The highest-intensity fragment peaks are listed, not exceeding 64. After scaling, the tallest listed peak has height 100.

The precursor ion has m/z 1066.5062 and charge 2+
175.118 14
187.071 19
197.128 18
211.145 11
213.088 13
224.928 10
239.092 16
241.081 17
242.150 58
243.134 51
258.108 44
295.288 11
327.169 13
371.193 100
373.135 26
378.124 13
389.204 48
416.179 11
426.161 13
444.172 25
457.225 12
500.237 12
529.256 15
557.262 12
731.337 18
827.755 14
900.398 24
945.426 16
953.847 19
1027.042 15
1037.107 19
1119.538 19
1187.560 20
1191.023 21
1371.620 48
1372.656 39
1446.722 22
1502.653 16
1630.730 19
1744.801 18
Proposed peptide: ADEGALEDVLDKDMQIQEL
Probability correct: 0.99
Runners-up: none found
Modifications: none | Error: -0.6 ppm | Bond coverage: 11 of 18 | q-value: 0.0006 | Organism: Giardia intestinalis | Order not shown by the fragments: A1-D2, E3-G4, D8-V9, D11-D13, Q17-L19
Identified fragments: 389.204 = y3; 1119.538 = y9; 1446.722 = y12; 187.071 = b2; 373.135 = b4; 444.172 = b5; 557.262 = b6; 900.398 = b9; 1371.620 = b13; 1502.653 = b14; 1630.730 = b15; 243.134 = y2-18; 371.193 = y3-18; 426.161 = b5-18; 416.179 = a5; 242.150 = internal QI; 258.108 = internal QE

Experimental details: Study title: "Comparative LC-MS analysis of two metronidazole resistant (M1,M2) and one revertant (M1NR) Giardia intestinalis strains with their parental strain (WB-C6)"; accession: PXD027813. Taxon: Giardia lamblia ATCC 50803. Conditions of this sample: material: trophozoite cells; medium: TYI-S-33; strain: WB-C6; genotype: parental, metronidazole sensitive. Digestion: trypsin. Tandem mass spectra were obtained on Q Exactive Plus by means of HCD fragmentation.